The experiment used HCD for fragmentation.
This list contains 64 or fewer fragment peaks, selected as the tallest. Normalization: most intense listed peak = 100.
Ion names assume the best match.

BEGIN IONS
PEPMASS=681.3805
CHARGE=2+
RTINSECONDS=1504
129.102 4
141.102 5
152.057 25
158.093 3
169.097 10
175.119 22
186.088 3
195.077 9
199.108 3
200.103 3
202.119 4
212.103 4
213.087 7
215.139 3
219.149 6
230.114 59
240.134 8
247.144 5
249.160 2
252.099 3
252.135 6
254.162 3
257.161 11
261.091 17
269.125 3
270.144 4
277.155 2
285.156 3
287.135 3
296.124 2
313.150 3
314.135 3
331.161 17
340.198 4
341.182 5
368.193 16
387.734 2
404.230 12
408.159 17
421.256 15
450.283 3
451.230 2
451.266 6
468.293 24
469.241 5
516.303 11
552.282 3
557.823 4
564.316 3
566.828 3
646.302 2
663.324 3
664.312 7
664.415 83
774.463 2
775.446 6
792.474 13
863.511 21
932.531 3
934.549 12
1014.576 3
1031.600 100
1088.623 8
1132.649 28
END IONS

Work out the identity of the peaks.
215.139 y2+ +PV; 468.293 y4+ +PR; 664.415 y6+ +PV; 792.474 y7+ +Q; 863.511 y8+ +A; 934.549 y9+ +A; 1031.600 y10+ +P; 516.303 y10++; 1132.649 y11+ +T; 566.828 y11++; 230.114 b2+ +TQ; 331.161 b3+ +T; 450.283 y4-H2O+; 451.266 y4-NH3+; 775.446 y7-NH3+; 1014.576 y10-NH3+; 557.823 y11-H2O++; 212.103 b2-H2O+; 213.087 b2-NH3+; 313.150 b3-H2O+; 314.135 b3-NH3+; 552.282 b6-H2O+; 202.119 a2+; 141.102 int PA-CO; 169.097 int PA; 199.108 int TP; 200.103 int AQ; 240.134 int PAA; 252.135 int TPA-H2O; 254.162 int PR; 270.144 int TPA; 341.182 int TPAA; 368.193 int PAAQ; 564.316 int PAAQPV

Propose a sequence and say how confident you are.
TQTPAAQPVPRPV [confident]

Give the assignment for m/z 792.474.
For m/z 792.474, the assignment is y7+: the last 7 residues (QPVPRPV), charge 1+.